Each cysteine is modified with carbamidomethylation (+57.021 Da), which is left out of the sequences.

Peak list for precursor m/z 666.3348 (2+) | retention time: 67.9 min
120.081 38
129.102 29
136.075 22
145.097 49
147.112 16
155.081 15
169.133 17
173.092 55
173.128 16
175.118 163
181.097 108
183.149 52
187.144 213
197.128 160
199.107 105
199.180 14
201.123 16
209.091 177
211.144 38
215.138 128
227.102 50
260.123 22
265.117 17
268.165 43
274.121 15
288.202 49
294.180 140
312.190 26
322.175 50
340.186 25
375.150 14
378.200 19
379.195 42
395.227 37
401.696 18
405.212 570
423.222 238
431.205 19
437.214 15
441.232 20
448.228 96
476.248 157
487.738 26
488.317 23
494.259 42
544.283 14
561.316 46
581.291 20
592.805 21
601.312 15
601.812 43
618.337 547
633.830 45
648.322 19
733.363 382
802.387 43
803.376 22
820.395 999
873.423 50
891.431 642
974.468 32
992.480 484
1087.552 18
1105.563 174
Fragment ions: 145.097 internal-TA-CO, 155.081 internal-TA-H2O, 173.092 internal-TA, 175.118 y1, 183.149 internal-PL-CO, 187.144 internal-LT-CO, 197.128 internal-LT-H2O, 199.107 a2, 209.091 b2-H2O, 211.144 internal-PL, 215.138 internal-LT, 227.102 b2, 260.123 internal-TAS, 274.121 internal-LC, 288.202 y2, 312.190 a3, 322.175 b3-H2O, 340.186 b3, 375.150 internal-TASN[Deamidated], 401.696 y7-H2O++, 423.222 b4-H2O, 431.205 y3-NH3, 437.214 y8-H2O++, 441.232 b4, 448.228 y3, 487.738 y9-H2O++, 494.259 b5-H2O, 561.316 y4, 581.291 b6-H2O, 592.805 y11-H2O++, 601.312 y5-NH3, 601.812 y11++, 618.337 y5, 733.363 y6, 802.387 y7-H2O, 803.376 y7-NH3, 820.395 y7, 873.423 y8-H2O, 891.431 y8, 974.468 y9-H2O, 992.480 y9, 1087.552 y10-H2O, 1105.563 y10
Likeliest peptide: EPLTASN[Deamidated]GLCLR (confidence 99%)
Elemental formula: C55H94N16O20S
Mass error: -0.0 ppm
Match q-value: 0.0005
Protein: Collagen alpha-6(VI) chain (COL6A6, A0A2B4SLF6)
Position in protein: 166-177
Neutral mass: 1330.655 Da

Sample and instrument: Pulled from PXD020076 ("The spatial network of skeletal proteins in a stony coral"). The sample comes from Stylophora pistillata. Experimental condition: material: skeleton (cleaned skeletal powder); treatment: BS3 cross-linking; extract: EDTA-insoluble skeletal organic matrix. Digestion of the proteins employed trypsin. Acquisition was done on Q Exactive HF.